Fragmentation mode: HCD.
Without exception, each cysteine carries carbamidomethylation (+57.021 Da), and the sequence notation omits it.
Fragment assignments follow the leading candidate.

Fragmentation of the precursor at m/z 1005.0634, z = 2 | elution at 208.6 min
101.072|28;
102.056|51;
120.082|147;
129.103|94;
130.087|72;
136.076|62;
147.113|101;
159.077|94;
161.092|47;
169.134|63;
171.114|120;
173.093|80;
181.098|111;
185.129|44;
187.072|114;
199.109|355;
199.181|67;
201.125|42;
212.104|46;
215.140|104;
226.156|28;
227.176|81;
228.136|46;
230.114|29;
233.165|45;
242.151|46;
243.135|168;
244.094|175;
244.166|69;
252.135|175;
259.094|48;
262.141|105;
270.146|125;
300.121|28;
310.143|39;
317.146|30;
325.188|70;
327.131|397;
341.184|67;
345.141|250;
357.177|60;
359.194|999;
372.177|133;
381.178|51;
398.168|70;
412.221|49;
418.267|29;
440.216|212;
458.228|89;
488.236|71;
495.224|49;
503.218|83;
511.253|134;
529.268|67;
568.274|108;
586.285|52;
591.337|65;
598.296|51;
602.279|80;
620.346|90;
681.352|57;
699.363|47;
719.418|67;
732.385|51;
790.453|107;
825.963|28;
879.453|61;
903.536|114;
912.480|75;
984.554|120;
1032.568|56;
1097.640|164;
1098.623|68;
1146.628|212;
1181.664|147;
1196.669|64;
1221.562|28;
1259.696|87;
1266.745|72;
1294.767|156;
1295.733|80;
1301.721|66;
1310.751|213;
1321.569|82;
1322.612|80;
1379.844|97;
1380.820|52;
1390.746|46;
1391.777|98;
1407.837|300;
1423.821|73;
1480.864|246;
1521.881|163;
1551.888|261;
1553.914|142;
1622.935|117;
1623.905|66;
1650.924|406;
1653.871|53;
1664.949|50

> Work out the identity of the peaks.
m/z 161.092: y(2)
m/z 262.141: y(3)
m/z 359.194: y(4)
m/z 488.236: y(5)
m/z 602.279: y(6)
m/z 984.554: y(9)
m/z 1097.640: y(10)
m/z 1310.751: y(12)
m/z 1423.821: y(13)
m/z 1480.864: y(14)
m/z 1551.888: y(15)
m/z 187.072: b(2)
m/z 244.094: b(3)
m/z 345.141: b(4)
m/z 458.228: b(5)
m/z 529.268: b(6)
m/z 586.285: b(7)
m/z 699.363: b(8)
m/z 912.480: b(10)
m/z 1181.664: b(12)
m/z 591.337: b(12)^2
m/z 1294.767: b(13)
m/z 1407.837: b(14)
m/z 1521.881: b(15)
m/z 1650.924: b(16)
m/z 825.963: b(16)^2
m/z 341.184: y(4)-18
m/z 327.131: b(4)-18
m/z 440.216: b(5)-18
m/z 511.253: b(6)-18
m/z 568.274: b(7)-18
m/z 681.352: b(8)-18
m/z 159.077: a(2)
m/z 317.146: a(4)
m/z 1379.844: a(14)
m/z 1622.935: a(16)
m/z 171.114: internal GL
m/z 173.093: internal TA
m/z 181.098: internal PT-18
m/z 185.129: internal IA
m/z 199.109: internal PT
m/z 199.181: internal II-28
m/z 212.104: internal AGT-18
m/z 215.140: internal TI
m/z 227.176: internal II
m/z 228.136: internal LN
m/z 230.114: internal AGT
m/z 242.151: internal IAG
m/z 252.135: internal PTA-18
m/z 270.146: internal PTA
m/z 357.177: internal INE
m/z 102.056: immonium E

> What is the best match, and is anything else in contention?
DAGTIAGLNVLRIINEPTAA (0.99)

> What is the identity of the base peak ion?
The peak at m/z 359.194 belongs to y(4), i.e. the last 4 residues (PTAA), charge 1+.